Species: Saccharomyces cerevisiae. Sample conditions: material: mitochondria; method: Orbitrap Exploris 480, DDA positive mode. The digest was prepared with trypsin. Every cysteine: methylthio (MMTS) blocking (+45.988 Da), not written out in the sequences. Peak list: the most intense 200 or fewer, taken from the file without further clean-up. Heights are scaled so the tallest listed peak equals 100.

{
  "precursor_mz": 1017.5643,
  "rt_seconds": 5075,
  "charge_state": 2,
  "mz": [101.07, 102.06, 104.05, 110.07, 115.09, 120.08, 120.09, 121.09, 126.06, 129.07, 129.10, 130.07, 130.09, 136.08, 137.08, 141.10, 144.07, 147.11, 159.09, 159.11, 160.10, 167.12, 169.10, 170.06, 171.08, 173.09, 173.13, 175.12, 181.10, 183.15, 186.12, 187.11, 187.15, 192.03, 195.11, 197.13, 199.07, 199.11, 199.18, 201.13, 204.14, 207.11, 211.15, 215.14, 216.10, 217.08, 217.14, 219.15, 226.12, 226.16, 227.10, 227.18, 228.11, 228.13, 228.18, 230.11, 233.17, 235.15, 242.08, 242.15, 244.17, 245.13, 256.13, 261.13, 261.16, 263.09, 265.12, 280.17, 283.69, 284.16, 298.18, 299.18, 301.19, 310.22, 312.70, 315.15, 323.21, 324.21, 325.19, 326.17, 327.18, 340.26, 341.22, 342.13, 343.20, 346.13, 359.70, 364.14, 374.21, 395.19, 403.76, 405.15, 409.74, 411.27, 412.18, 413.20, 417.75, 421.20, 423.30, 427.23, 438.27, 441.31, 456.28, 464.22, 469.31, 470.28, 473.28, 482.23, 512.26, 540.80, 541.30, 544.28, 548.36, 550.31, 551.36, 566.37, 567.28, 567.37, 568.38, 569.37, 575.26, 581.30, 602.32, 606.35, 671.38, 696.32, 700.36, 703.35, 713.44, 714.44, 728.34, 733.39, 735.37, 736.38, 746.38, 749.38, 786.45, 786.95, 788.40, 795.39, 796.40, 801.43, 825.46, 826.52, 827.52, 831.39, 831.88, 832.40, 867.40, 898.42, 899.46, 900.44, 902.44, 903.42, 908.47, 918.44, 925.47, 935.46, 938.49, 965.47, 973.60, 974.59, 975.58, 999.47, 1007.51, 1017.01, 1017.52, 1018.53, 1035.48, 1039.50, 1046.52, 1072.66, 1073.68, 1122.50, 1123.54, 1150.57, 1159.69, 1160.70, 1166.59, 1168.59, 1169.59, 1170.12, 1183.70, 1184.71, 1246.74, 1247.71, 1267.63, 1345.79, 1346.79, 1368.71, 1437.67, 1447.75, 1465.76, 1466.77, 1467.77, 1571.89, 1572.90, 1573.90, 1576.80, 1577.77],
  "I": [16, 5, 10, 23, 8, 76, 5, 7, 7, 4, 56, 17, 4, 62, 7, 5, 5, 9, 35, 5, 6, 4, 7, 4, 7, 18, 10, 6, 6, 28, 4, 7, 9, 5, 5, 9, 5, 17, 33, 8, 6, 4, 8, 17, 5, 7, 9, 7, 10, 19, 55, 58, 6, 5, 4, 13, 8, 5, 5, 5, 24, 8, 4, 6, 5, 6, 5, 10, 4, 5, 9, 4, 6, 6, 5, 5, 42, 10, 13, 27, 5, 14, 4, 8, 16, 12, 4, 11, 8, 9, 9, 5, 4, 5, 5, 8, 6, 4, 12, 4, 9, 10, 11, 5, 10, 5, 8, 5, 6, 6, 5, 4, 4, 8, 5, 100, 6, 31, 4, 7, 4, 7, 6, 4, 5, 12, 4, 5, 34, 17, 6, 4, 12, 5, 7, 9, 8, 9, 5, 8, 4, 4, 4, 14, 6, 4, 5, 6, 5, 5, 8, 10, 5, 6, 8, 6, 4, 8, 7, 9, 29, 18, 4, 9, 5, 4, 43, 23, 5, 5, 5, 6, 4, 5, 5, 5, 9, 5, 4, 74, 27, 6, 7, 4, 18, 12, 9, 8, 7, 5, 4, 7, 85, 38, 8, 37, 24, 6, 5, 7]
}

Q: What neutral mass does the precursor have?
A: It is 2033.114 Da, since (m/z − 1.00728) × 2 gives that value.

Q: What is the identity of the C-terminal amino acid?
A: Lysine, K.

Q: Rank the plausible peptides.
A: LIITQPTVPYLVEFTDGK (99%)

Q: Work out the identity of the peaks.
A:
1465.76 y13
120.08 Imm-F
1168.59 y10
136.08 Imm-Y
227.18 b2
129.10 y1-H2O
1466.77 y13 M+1
199.18 a2
1169.59 y10 M+1
343.20 int. ITQ
101.07 Imm-Q
340.26 b3
325.19 int. ITQ-H2O
423.30 b4-H2O
696.32 y6
456.28 int. IITQ
280.17 int. PTV-H2O
441.31 b4
147.11 y1
298.18 int. PTV
795.39 y7
473.28 int. VPYL
374.21 int. PYL
908.47 y8
1467.77 y13 M+2
1447.75 y13-H2O
121.09 Imm-F M+1
569.37 b5
187.11 y2-NH3
137.08 Imm-Y M+1
204.14 y2
602.32 int. PYLVE
567.28 y5
102.06 Imm-E
788.40 y14-H2O++
1150.57 y10-H2O
1576.80 y14-NH3
1368.71 y12
551.36 b5-H2O
671.38 int. PTVPYL
186.12 y2-H2O
796.40 y7 M+1
130.09 y1-NH3
733.39 y13++
299.18 int. PTV M+1
228.18 b2 M+1

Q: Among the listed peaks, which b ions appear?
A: b2, b3, b4 and b5.